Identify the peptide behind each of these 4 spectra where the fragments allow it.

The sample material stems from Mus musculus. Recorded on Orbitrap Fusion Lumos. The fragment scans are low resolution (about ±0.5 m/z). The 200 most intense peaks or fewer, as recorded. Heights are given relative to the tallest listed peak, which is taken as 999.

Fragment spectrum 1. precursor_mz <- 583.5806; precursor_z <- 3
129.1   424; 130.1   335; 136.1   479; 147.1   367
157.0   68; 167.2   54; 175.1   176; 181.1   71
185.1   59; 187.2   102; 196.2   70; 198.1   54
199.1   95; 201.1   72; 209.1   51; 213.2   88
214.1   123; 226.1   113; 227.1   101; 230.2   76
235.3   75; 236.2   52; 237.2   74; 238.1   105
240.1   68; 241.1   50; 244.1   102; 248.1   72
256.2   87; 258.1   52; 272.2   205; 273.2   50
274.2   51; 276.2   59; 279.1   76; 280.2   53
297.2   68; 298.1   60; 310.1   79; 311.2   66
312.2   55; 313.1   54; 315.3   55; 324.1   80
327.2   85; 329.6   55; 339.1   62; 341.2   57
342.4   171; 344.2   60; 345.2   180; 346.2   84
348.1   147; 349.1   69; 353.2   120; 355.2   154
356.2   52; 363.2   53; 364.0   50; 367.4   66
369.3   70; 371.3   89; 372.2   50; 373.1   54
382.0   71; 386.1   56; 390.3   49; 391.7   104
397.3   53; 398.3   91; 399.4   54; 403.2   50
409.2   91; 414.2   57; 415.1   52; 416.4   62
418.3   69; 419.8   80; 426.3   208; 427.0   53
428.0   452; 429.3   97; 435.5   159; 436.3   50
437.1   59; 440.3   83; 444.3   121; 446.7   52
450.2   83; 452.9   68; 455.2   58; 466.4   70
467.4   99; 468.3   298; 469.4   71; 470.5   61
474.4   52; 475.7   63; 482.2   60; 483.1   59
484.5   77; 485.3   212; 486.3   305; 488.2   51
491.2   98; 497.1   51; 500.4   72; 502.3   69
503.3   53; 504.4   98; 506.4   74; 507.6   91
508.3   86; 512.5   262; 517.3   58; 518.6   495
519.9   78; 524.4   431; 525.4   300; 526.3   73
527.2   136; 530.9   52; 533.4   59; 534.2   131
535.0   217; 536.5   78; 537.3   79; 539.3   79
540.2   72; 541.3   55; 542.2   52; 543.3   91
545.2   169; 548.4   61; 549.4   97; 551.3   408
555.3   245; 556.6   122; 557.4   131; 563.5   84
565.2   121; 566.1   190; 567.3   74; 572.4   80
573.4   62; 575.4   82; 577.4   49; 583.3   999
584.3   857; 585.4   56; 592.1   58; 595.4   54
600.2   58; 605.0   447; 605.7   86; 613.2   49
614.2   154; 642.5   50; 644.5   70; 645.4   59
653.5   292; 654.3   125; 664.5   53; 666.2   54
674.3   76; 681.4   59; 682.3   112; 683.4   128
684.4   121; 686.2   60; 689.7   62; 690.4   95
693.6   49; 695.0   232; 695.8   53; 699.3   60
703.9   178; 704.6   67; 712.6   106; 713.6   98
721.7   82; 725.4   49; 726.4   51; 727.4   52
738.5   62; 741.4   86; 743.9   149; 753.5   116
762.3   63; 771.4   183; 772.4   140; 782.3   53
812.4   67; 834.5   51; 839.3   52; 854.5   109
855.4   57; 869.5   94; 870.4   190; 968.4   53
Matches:
1. RS(ph)EAEEGEVRT(ph)PTK (90%)
2. RS(ph)EAEEGEVRTPT(ph)K (10%)
Calculated mass: 1747.7179 Da
Source protein: Band 4.1-like protein 1 (Epb41l1, Q9Z2H5)
Matched peaks for the first candidate:
147.1	y_1
345.2	y_3
524.4	b_4
653.5	b_5
551.3	prec-H3PO4(3+)
654.3	b_5 M+1

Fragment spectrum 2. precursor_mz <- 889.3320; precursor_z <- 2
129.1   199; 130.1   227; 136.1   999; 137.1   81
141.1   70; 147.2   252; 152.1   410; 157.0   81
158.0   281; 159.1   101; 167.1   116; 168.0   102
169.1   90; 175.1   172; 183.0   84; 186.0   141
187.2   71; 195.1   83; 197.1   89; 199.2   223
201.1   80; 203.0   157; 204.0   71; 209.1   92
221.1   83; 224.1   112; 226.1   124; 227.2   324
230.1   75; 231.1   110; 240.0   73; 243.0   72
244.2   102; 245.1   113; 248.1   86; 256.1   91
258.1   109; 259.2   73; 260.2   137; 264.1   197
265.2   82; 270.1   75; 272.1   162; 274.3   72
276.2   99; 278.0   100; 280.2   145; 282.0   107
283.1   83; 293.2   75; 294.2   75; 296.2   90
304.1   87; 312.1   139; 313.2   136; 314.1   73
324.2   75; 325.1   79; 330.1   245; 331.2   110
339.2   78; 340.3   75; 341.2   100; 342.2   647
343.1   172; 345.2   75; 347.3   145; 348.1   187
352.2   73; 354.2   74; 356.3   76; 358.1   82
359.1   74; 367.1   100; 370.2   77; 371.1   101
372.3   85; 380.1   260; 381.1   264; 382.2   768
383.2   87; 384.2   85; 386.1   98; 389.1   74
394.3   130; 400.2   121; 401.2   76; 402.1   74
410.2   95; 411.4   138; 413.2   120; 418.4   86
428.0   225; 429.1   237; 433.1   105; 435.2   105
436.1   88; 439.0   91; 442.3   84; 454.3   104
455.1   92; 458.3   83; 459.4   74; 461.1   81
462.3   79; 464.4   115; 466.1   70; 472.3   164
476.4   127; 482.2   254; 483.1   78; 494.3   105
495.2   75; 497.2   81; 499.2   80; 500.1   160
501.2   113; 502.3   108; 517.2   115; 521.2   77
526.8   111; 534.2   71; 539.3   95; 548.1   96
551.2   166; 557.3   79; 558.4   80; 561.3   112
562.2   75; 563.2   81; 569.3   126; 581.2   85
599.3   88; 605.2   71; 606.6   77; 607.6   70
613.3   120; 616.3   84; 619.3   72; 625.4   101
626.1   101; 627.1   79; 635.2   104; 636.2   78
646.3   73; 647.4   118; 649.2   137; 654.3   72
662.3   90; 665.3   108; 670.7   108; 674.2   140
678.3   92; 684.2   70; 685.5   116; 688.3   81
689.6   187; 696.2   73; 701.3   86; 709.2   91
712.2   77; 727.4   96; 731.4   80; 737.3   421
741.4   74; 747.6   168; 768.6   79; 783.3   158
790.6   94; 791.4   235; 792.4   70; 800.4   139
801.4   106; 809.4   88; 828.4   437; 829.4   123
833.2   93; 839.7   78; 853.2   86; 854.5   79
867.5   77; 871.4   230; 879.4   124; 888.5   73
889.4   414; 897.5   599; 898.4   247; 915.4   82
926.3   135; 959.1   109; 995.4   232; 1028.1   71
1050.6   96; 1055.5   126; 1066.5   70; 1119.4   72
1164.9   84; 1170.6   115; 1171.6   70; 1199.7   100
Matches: no confident match

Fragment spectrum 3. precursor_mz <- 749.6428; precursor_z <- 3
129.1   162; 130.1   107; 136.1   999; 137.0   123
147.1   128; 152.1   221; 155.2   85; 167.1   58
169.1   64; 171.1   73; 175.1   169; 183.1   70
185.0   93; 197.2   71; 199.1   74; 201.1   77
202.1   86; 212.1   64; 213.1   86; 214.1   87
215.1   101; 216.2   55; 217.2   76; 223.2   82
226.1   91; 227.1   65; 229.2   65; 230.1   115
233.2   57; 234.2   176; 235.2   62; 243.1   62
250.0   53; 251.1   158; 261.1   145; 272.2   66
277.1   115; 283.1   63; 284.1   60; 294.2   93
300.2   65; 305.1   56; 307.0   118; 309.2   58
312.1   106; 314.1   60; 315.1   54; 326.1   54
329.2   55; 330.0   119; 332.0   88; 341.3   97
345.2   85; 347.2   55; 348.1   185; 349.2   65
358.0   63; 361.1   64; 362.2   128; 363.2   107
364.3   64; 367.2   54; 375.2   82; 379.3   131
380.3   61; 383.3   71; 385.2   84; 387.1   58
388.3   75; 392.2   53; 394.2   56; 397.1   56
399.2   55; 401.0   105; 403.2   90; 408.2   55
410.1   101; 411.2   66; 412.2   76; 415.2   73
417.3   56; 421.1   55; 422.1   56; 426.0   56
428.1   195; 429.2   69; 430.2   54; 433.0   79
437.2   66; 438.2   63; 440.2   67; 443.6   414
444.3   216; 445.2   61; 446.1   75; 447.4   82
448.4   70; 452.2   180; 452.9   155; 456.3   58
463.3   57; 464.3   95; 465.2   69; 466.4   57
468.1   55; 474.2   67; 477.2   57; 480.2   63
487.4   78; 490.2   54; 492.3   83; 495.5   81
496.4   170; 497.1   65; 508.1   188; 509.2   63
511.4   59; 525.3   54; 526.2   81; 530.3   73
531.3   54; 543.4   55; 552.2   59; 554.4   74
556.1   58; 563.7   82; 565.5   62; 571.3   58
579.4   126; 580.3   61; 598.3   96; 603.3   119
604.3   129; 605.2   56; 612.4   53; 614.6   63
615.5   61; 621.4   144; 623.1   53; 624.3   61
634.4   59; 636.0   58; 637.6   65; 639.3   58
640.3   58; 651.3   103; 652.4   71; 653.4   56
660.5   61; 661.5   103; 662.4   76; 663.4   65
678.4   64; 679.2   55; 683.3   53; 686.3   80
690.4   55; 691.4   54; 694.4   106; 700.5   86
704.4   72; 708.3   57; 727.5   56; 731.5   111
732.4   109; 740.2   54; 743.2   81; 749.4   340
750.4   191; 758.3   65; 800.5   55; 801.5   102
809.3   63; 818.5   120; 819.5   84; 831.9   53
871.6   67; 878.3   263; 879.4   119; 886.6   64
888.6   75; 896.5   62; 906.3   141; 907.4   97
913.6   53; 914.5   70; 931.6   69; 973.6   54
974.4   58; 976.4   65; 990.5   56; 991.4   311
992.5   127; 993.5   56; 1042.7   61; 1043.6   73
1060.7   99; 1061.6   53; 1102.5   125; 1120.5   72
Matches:
1. QLHIEGAS(ph)LELS(ph)DDDTESK (99%)
Calculated mass: 2245.9029 Da
Source protein: Myosin-10 (Myh10, Q61879)
Matched peaks:
147.1	y_1
234.2	y_2
363.2	y_3
464.3	y_4
579.4	y_5
694.4	y_6
809.3	y_7
976.4	y_8
379.3	b_3
492.3	b_4
621.4	b_5
678.4	b_6
375.2	b_7(2+)
129.1	y_1-H2O
345.2	y_3-H2O
991.4	y_9-H3PO4
496.4	y_9-H3PO4(2+)
1120.5	y_10-H3PO4
362.2	b_3-NH3
603.3	b_5-H2O
604.3	b_5-NH3
731.5	b_7-H2O
818.5	b_8-H3PO4
878.3	y_15(2+) or y_8-H3PO4
580.3	y_5 M+1
605.2	b_5-NH3 M+1
992.5	y_9-H3PO4 M+1

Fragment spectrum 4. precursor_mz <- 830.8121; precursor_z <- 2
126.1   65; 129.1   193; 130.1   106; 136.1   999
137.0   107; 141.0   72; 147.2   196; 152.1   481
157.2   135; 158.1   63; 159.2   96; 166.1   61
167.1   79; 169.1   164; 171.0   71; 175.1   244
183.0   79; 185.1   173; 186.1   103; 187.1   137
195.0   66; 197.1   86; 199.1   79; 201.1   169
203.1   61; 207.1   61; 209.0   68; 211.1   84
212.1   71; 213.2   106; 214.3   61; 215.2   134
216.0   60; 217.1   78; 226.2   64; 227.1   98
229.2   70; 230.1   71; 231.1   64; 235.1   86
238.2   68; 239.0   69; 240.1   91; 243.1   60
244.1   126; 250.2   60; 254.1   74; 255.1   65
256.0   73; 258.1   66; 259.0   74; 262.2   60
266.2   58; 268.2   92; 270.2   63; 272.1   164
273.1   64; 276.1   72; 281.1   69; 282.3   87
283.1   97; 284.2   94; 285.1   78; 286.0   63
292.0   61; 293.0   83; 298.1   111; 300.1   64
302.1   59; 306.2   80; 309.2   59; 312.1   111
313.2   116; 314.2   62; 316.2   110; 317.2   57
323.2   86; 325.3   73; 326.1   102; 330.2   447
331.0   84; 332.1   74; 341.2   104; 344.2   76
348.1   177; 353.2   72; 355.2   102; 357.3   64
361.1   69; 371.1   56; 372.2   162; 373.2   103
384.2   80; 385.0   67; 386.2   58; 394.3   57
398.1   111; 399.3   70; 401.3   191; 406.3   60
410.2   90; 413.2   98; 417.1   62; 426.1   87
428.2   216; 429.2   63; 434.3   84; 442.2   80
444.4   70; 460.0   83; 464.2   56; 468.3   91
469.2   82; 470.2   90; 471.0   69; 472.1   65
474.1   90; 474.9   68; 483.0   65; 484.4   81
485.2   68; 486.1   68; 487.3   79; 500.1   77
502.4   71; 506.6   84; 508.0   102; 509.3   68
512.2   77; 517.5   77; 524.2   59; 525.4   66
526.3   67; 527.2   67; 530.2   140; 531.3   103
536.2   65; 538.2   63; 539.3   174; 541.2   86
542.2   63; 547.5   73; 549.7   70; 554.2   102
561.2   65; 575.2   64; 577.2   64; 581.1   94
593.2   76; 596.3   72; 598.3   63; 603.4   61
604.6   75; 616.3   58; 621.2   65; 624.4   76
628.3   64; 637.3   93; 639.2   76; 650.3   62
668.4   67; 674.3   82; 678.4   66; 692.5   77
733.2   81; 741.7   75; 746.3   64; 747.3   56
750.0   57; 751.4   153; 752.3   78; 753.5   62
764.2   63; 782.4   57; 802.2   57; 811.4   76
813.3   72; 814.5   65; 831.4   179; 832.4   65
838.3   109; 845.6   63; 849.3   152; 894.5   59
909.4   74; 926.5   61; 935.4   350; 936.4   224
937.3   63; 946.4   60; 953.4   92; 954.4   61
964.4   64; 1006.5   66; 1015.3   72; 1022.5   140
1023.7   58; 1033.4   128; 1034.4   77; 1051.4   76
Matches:
1. VDDLSPSPDS(ph)S(ph)PER (80%)
2. VDDLSPS(ph)PDSS(ph)PER (10%)
Source protein: DDB1- and CUL4-associated factor 5 (Dcaf5, Q80T85)
Matched peaks for the first candidate:
175.1	y_1
401.3	y_3
215.2	b_2
330.2	b_3
530.2	b_5
811.4	b_8
926.5	b_9
157.2	y_1-H2O
470.2	y_4-H3PO4
637.3	y_5-H3PO4
849.3	y_7-H3PO4
1033.4	y_9-H3PO4
197.1	b_2-H2O
312.1	b_3-H2O
187.1	a_2